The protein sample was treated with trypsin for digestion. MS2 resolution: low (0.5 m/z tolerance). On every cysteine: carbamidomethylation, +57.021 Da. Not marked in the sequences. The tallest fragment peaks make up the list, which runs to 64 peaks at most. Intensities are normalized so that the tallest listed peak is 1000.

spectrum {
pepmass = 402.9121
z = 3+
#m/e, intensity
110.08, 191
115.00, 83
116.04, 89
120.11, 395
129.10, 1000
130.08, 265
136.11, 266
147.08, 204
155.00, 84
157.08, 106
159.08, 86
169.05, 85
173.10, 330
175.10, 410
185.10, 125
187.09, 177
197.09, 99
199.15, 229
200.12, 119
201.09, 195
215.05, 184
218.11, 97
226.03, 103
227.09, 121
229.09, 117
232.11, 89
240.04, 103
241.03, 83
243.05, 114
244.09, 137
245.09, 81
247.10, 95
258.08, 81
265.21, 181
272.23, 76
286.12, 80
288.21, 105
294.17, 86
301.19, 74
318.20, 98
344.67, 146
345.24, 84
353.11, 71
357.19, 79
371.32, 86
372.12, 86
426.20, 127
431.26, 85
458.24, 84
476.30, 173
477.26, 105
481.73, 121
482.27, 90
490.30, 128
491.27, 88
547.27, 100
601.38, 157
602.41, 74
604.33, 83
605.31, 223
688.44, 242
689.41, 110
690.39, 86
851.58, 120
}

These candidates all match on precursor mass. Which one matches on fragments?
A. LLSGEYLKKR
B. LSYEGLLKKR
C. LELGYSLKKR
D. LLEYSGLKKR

Option D. Matched b and y fragment ions: 7 for A, 5 for B, 7 for C and 12 for D.

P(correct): 0.99
Assignments: 136.11 -> imm Y | 157.08 -> y1-H2O | 175.10 -> y1 | 199.15 -> a2 | 227.09 -> b2 | 286.12 -> y2-NH3 | 301.19 -> y5++ | 344.67 -> y6++ | 426.20 -> y7++ | 431.26 -> y3 | 547.27 -> y9++ | 601.38 -> y5 | 602.41 -> y5 isotope | 688.44 -> y6 | 689.41 -> y6 isotope | 851.58 -> y7